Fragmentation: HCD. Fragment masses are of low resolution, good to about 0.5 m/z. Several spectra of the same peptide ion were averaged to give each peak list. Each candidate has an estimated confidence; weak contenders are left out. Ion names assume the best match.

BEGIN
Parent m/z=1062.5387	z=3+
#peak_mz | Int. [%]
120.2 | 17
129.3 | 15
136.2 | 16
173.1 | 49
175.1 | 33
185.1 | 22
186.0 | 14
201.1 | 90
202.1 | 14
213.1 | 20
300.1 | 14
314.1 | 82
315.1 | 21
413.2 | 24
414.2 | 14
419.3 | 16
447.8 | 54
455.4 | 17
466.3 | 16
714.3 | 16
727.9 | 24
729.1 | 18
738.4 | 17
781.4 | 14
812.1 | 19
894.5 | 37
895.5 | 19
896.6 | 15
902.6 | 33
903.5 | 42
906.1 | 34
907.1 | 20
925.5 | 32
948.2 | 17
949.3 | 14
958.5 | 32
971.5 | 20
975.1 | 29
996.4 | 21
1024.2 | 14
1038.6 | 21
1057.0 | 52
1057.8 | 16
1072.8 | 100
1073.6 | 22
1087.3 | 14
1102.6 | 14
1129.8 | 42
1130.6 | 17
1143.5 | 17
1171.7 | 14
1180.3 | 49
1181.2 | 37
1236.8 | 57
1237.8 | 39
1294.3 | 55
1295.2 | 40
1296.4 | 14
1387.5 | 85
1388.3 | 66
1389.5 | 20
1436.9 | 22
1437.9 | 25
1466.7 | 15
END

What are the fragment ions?
175.1 is y(1), 894.5 is y(7), 447.8 is y(7)(2+), 812.1 is y(15)(2+), 906.1 is y(17)(2+), 1024.2 is y(19)(2+), 1072.8 is y(20)(2+), 1129.8 is y(21)(2+), 1180.3 is y(22)(2+), 1236.8 is y(23)(2+), 1294.3 is y(24)(2+), 1387.5 is y(25)(2+), 925.5 is y(25)(3+), 1436.9 is y(26)(2+), 201.1 is b(2), 314.1 is b(3), 413.2 is b(4), 300.1 is b(5)(2+), 714.3 is b(6), 173.1 is a(2), 958.5 is b(18)-H2O(2+) or y(26)(3+)

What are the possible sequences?
SLLVWDLTNPVHSTPESGATADYGVPFRR [0.99]

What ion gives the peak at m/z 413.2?
m/z 413.2 is labelled b(4), which refers to the first 4 residues (SLLV), charge 1+.

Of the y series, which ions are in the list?
y1, y7, y15, y17, y19, y20, y21, y22, y23, y24, y25 and y26.

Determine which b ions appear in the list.
b2, b3, b4, b5 and b6.